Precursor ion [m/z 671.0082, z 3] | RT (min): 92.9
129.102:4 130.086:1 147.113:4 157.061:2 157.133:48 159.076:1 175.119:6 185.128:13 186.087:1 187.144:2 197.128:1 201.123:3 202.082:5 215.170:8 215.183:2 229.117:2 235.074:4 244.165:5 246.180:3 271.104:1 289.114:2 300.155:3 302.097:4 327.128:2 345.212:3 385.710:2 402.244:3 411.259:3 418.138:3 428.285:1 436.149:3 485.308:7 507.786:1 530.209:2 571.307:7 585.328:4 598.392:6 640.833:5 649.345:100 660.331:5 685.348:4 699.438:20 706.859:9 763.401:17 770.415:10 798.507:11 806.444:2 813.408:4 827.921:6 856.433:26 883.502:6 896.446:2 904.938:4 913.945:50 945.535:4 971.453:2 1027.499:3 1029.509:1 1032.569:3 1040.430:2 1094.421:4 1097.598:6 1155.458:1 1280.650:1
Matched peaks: y1 +R 175.119, y3 +VQ 402.244, y5 +EE 660.331, y11++ 649.345, y12++ +D 706.859, y13++ +L 763.401, y14++ +E 827.921, y15++ +G 856.433, y16++ +D 913.945, b2 +AI 185.128, b3 +D 300.155, y8-NH3 971.453, y11-NH3 1280.650, y11-NH3++ 640.833, y16-H2O++ 904.938, a2 157.133, int. PV 197.128, int. ID-CO 201.123, int. ID 229.117, int. DGE 302.097
Proposed sequence: AIDGELDPVIGRDEEVQR, 0.99
Modified residues: none | Intensity explained: 64% | Cleavages seen: 9 of 17 | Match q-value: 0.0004 | Measured neutral mass: 2010.003 Da

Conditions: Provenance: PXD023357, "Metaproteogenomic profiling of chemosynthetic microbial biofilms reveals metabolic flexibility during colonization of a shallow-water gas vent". Sample details: organism: microbial mat metagenome (Epsilon- and Gammaproteobacteria); material: filamentous microbial biofilm; setting: shallow-water marine gas vent, about 3 m depth; extract: total protein, Laemmli buffer and urea, in-gel trypsin digest; method: label-free nanoLC-MS/MS, C18, Q Exactive HF, data-dependent acquisition. Protease for the digest: trypsin.